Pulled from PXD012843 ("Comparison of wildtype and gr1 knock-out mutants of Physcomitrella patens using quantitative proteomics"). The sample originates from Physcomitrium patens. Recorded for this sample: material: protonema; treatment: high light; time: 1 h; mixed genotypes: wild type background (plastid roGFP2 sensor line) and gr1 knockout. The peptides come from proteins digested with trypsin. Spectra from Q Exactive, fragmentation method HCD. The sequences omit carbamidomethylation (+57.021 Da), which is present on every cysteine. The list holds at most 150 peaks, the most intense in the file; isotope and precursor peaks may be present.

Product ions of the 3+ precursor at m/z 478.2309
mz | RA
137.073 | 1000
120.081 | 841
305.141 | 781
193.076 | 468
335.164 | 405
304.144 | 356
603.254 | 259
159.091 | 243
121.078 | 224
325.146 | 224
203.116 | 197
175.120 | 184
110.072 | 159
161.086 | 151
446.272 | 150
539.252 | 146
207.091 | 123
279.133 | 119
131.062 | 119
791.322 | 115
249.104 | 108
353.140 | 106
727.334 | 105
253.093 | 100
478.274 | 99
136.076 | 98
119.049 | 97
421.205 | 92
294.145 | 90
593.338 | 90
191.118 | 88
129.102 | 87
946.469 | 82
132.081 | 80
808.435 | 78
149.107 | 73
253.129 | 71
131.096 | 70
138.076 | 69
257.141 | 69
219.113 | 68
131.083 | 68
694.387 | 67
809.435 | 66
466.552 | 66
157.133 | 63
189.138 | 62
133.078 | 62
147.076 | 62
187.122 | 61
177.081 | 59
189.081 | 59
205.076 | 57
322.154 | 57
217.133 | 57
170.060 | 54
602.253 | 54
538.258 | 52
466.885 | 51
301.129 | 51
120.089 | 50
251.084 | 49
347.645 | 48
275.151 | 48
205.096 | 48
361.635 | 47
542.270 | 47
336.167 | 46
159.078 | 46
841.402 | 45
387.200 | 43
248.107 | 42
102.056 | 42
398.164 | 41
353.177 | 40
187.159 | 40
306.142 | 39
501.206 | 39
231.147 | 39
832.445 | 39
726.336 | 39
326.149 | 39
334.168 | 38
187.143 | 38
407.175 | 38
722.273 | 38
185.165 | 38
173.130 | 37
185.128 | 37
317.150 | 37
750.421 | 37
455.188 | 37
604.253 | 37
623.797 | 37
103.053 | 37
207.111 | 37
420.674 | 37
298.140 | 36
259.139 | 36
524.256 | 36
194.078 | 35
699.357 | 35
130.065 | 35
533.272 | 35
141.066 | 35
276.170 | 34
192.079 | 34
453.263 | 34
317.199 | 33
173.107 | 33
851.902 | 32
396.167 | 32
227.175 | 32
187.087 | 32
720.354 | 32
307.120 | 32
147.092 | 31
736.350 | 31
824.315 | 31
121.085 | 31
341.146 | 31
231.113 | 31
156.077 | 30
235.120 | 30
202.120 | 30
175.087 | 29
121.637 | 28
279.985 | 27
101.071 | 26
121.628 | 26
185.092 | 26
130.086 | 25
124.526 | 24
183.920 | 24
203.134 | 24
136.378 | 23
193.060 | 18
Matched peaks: y1 +R (175.120), y2 +T (276.170), y4 +GI (446.272), y5 +F (593.338), y6 +T (694.387), y8 +DH (946.469), y9++ +H (542.270), y10++ +Y (623.797), b6++ (420.674), y2-NH3 (259.139), y9-H2O++ (533.272), a2 (322.154), internal-TFG (306.142), internal-DHTF (501.206), immonium H (110.072), immonium F (120.081), immonium Y (136.076), immonium W (159.091), immonium F isotope (121.085)
Call: WYHDHTFGITR 0.95
Theoretical neutral mass: 1431.6684 Da
Precursor error: +1.7 ppm
Intensity explained: 19%
Termini: one end was not made by the enzyme
Order not fixed by the main ion series: D4-H5, G8-I9